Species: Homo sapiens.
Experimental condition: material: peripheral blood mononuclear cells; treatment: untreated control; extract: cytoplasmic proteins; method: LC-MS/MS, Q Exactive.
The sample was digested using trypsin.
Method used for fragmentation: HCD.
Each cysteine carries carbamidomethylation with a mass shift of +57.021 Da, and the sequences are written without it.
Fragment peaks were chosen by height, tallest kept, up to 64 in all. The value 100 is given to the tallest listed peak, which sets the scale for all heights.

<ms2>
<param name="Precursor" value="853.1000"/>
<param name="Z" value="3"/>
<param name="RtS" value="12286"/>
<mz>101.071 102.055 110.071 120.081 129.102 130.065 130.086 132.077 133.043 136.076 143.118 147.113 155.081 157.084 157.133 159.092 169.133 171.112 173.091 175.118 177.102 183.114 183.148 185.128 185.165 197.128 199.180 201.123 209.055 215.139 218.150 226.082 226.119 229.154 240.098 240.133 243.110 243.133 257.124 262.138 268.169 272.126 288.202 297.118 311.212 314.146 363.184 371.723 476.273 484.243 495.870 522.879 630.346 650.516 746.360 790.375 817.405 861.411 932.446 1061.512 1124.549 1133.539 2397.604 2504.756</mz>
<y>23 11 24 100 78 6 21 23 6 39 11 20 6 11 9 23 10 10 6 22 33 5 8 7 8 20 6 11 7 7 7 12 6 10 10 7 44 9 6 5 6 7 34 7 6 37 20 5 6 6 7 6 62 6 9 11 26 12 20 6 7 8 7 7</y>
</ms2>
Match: NQAIEELEKSIAVAEAACPGITDK
Certainty: probable, 90%
Molecular formula: C108H181N29O40S
Calculated monoisotopic mass: 2556.2741 Da
Precursor mass error: +1.6 ppm
Matched intensity: 42%
Backbone bonds with an ion: 11 of 23
Source protein: Serine/threonine-protein kinase 26 (STK26, Q9P289)
Organism: Homo sapiens
Measured neutral mass: 2556.278 Da
Residues whose order the peaks leave open: N1-Q2, I4-A14, P19-G20
Matched peaks: y1-H2O at 129.102; y6 at 630.346; b2 at 243.110; b3 at 314.146; imm. Q at 101.071; y1-NH3 at 130.086; y3 at 363.184; y9 at 932.446; y1 at 147.113; y8 at 861.411; b2-NH3 at 226.082; y7 at 790.375; imm. E at 102.055; b10-H2O at 1124.549; b3-NH3 at 297.118; AEA internal at 272.126; y10 at 1061.512; y4 at 476.273; y3-H2O^2+ at 173.091; imm. C(cam) at 133.043; PGITD internal at 484.243; y2 at 262.138